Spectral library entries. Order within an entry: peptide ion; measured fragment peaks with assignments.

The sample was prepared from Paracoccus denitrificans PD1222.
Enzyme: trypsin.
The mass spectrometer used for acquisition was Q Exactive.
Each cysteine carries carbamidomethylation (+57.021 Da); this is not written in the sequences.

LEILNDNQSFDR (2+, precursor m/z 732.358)
102.055	3	immonium E
129.103	6	?
130.065	10	?
136.076	10	?
147.112	4	?
170.060	12	?
171.113	4	?
175.119	26	y1
197.128	3	?
199.181	21	int IL-CO
215.140	43	a2
227.176	12	int IL
240.135	5	?
243.134	100	b2
293.113	4	?
311.172	5	?
326.171	11	?
327.169	4	?
328.224	3	a3
356.219	32	b3
377.184	4	?
395.192	4	?
408.190	6	?
434.207	3	?
452.215	41	?
470.225	15	?
524.246	11	y4
541.302	4	?
582.252	4	?
652.305	5	y5
704.355	3	?
758.340	4	?
766.346	15	y6
881.373	18	y7
978.390	5	y8-NH3
995.422	49	y8
996.412	18	?
1108.505	33	y9
1221.581	19	y10
Match confidence: secure, 99%

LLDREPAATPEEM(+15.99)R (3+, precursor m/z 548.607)
129.103	14	?
136.076	6	?
141.066	10	?
143.118	17	?
145.097	6	int AT-CO
159.077	18	?
169.097	8	int PA
171.113	16	int TP-CO
173.092	9	int AT
173.129	6	?
175.119	28	y1
185.093	10	?
187.072	27	?
199.108	12	int TP
199.181	36	a2
201.087	6	?
213.088	11	?
227.103	11	int EP
227.175	10	b2
258.157	17	y2-CH4SO
307.151	26	y5-CH4SO++
316.114	8	?
322.155	14	y2
322.188	10	?
326.172	8	?
339.150	75	y5++
354.178	6	?
384.227	14	?
387.151	6	?
387.199	16	y3-CH4SO
451.198	16	y3
498.232	10	int DREP
516.242	21	y4-CH4SO
569.266	8	?
580.241	27	y4
613.295	100	y5-CH4SO
627.348	21	b5
640.306	6	?
641.291	20	?
668.318	7	?
677.293	86	y5
682.356	10	?
700.317	7	y12-H2O++
709.325	8	y12++
710.350	7	?
714.337	8	?
724.863	8	?
733.867	6	?
741.341	8	?
753.389	14	?
756.856	6	y13-H2O++
767.437	9	a7
772.328	23	?
778.335	10	y6
785.378	8	y7-CH4SO
795.439	29	b7
838.488	17	?
849.381	7	y7
866.474	56	b8
885.419	8	?
923.498	12	?
939.523	12	a9
949.512	9	b9-H2O
967.523	15	b9
Match confidence: secure, 99%

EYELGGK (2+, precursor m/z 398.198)
56.051	2	?
66.616	16	?
70.066	20	?
72.082	12	?
74.061	2	?
84.045	25	immonium E-H2O
84.082	20	immonium K-NH3
86.097	84	immonium L/I
87.080	4	?
101.072	5	?
101.108	2	immonium K
102.056	67	a1
110.072	4	?
112.088	10	?
120.081	6	?
129.103	38	y1-H2O
130.087	8	y1-NH3
136.076	53	immonium Y
143.118	10	int LG-CO
145.097	2	?
147.113	28	y1
153.066	2	?
158.092	2	?
171.113	4	int LG
175.119	11	?
183.125	18	?
186.124	5	y2-H2O
197.129	10	?
202.087	7	?
204.135	26	y2
215.139	2	?
225.101	2	?
225.124	6	?
226.120	2	?
228.135	2	int LGG
229.130	6	?
232.141	4	?
247.108	97	?
261.156	100	y3
265.119	27	a2
275.103	25	b2-H2O
293.113	2	b2
298.616	2	?
303.180	2	?
305.131	2	?
327.129	2	?
333.163	2	?
341.124	6	?
355.107	2	?
355.156	4	?
356.142	6	?
362.645	7	?
370.256	6	?
374.240	38	y4
376.150	4	?
384.176	2	?
404.145	8	b3-H2O
438.180	6	?
466.175	2	?
483.201	7	?
485.273	23	y5-H2O
503.283	23	y5
531.288	2	?
624.313	5	?
Match confidence: secure, 99%